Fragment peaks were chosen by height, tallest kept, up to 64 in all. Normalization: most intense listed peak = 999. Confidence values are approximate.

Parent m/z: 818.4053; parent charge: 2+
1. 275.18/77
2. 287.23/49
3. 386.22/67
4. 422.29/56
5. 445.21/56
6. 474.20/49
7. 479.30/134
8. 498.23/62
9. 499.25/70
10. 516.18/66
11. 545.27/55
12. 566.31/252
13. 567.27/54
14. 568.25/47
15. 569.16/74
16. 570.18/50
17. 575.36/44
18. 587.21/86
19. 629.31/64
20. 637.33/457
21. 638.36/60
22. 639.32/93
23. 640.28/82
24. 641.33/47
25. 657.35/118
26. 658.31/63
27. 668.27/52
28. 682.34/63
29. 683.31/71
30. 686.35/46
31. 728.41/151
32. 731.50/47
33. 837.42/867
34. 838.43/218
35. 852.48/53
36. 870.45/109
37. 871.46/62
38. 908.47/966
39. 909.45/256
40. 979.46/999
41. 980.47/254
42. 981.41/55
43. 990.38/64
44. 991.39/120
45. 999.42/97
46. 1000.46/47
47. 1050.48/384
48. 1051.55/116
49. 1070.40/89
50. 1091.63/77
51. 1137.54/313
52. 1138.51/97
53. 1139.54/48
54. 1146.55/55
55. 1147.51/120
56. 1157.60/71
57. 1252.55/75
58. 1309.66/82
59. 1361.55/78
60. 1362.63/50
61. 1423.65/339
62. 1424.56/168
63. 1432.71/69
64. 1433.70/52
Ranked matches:
* IVGGGDSAAAAEASGFAGK (near certain)
Molecular formula: C69H110N20O26 | Error: +3.7 ppm | Backbone bonds with an ion: 15 of 18 | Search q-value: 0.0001 | Precursor neutral mass: 1634.796 Da
Matched peaks: y3 = 275.18; y4 = 422.29; y5 = 479.30; y6 = 566.31; y7 = 637.33; y9 = 837.42; y10 = 908.47; y11 = 979.46; y12 = 1050.48; y13 = 1137.54; y14 = 1252.55; y15 = 1309.66; y17 = 1423.65; b6 = 499.25; b8 = 657.35; b9 = 728.41; b11 = 870.45; b12 = 999.42; b13 = 1070.40; b14 = 1157.60; b16 = 1361.55; b17 = 1432.71; b8-18 = 639.32; b11-18 = 852.48; a8 = 629.31; y6 iso1 = 567.27; y7 iso1 = 638.36; b8 iso1 = 658.31; y9 iso1 = 838.43; b11 iso1 = 871.46; y10 iso1 = 909.45; y11 iso1 = 980.47; b12 iso1 = 1000.46; y12 iso1 = 1051.55; y13 iso1 = 1138.51; b16 iso1 = 1362.63; y17 iso1 = 1424.56; b17 iso1 = 1433.70

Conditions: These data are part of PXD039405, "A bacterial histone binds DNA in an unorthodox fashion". Recorded for this sample: organism: Bdellovibrio bacteriovorus; material: cells; extract: sucrose gradient top fraction (soluble cytosolic proteins); method: LTQ Orbitrap Velos, CID, 120 min stepped gradient. The sample was digested using trypsin. Fragmentation: CID. MS2 resolution: low (0.5 m/z tolerance).